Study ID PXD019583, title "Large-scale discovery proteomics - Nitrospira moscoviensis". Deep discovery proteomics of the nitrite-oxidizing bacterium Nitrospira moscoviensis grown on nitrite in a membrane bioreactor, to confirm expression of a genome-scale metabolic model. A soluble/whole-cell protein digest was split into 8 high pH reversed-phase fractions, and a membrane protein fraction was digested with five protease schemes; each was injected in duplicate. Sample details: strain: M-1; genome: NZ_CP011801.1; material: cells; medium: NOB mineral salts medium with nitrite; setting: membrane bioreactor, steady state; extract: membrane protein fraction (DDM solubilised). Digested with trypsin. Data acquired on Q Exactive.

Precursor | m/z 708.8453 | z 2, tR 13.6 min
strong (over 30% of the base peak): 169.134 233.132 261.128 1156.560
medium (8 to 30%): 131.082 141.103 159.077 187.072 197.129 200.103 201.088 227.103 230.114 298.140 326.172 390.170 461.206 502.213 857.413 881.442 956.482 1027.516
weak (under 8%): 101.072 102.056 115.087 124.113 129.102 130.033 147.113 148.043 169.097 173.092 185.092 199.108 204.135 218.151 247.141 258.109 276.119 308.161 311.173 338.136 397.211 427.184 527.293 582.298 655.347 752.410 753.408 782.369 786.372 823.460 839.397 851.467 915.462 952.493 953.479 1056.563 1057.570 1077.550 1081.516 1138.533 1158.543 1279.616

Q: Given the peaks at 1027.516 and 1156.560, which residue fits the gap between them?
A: Spacing 129.044 -> glutamate (E), residue mass 129.043.

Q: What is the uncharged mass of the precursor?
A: 1415.676 Da, found by subtracting 1.00728 from the m/z and multiplying the difference by 2.

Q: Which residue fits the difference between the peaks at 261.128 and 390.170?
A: The residue mass of glutamate (E) is 129.043, which matches the gap of 129.042.

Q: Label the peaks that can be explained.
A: 276.119 = y3; 502.213 = y5; 786.372 = y7; 857.413 = y8; 956.482 = y9; 1027.516 = y10; 1156.560 = y11; 261.128 = b2; 390.170 = b3; 461.206 = b4; 915.462 = b8; 187.072 = y2-18; 258.109 = y3-18; 839.397 = y8-18; 197.129 = b2-64; 326.172 = b3-64; 397.211 = b4-64; 233.132 = a2; 173.092 = internal EA-28; 199.108 = internal PE-28; 201.088 = internal EA; 227.103 = internal PE; 298.140 = internal PEA; 427.184 = internal PEAE; 101.072 = immonium Q; 102.056 = immonium E

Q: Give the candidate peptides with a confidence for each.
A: M[Oxidation]IEAVARQPEAEG
Chance of being right: 99%

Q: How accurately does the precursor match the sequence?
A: Against the calculated m/z of 708.8430, the error is +3.2 ppm.

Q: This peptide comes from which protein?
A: ATP synthase subunit c (atpE, A0A0K2GHY7), residues 22 to 34.

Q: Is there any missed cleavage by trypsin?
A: 1, located after R7.